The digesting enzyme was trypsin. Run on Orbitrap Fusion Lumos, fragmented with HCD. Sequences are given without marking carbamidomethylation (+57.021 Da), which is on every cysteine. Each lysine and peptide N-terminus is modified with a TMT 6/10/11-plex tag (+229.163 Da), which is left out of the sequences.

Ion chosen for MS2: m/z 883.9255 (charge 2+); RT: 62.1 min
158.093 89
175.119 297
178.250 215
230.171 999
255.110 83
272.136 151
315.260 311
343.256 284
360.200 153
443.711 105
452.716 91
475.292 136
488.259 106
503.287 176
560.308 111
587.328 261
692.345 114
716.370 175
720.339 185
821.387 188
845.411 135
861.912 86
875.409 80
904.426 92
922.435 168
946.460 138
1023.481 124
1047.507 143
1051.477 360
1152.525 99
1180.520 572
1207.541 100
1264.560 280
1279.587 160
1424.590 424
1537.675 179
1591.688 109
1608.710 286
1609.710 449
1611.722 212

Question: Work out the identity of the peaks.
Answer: 175.119 y1 +R; 360.200 y3 +AN; 488.259 y4 +Q; 587.328 y5 +V; 716.370 y6 +E; 845.411 y7 +E; 946.460 y8 +T; 1047.507 y9 +T; 1207.541 y10 +C; 1264.560 y11 +G; 1424.590 y12 +C; 343.256 b1 +L; 503.287 b2 +C; 560.308 b3 +G; 720.339 b4 +C; 821.387 b5 +T; 922.435 b6 +T; 1051.477 b7 +E; 1180.520 b8 +E; 1279.587 b9 +V; 158.093 y1-NH3; 272.136 y2-NH3; 904.426 b6-H2O; 315.260 a1; 475.292 a2; 692.345 a4; 1023.481 a7; 1152.525 a8; 875.409 precursor-NH3++; 230.171 whole tag

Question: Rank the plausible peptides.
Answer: LCGCTTEEVQANR, probability 0.99

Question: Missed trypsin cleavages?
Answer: No, none.

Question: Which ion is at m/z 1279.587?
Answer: m/z 1279.587 is b9: the first 9 residues (LCGCTTEEV), charge 1+.

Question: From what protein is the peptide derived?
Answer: Bifunctional NAD(P)H-hydrate repair enzyme (nnrD, B8G279), residues 398 to 410.

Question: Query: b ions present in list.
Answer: b1, b2, b3, b4, b5, b6, b7, b8 and b9.